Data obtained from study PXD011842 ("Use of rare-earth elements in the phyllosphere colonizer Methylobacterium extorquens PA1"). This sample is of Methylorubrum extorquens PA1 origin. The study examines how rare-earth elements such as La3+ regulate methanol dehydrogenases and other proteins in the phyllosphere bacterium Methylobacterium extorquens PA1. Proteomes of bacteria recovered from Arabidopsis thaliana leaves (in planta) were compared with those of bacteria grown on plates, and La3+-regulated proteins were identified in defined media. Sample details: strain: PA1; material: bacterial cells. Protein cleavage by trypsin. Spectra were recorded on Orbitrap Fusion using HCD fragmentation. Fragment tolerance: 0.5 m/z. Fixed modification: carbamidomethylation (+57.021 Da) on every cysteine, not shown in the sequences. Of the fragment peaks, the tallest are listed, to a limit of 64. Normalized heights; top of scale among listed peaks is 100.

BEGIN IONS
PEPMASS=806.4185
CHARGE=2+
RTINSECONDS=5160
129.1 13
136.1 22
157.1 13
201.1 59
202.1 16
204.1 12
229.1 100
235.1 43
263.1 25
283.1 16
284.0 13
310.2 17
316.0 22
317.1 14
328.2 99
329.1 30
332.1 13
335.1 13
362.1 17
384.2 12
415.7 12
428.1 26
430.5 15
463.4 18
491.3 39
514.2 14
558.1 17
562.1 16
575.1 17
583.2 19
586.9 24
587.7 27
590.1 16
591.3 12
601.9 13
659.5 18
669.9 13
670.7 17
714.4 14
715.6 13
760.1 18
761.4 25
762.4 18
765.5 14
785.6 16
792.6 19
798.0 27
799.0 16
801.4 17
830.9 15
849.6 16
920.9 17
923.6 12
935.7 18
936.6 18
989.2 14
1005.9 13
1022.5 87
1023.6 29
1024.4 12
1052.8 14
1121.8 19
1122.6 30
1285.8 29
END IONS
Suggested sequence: DLVYVSSSPFAELGK
Conf.: secure
Not ruled out: -
Formula: C74H114N16O24
Calculated monoisotopic mass: 1610.8192 Da
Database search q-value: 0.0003
Observed mass: 1610.822 Da
Identified fragments: {"y1-H2O": 129.1, "imm(Y)": 136.1, "a2": 201.1, "y2": 204.1, "b2": 229.1, "b3-H2O": 310.2, "b3": 328.2, "a4": 463.4, "b4": 491.3, "y7": 761.4, "y10": 1022.5, "y10 M+1": 1023.6}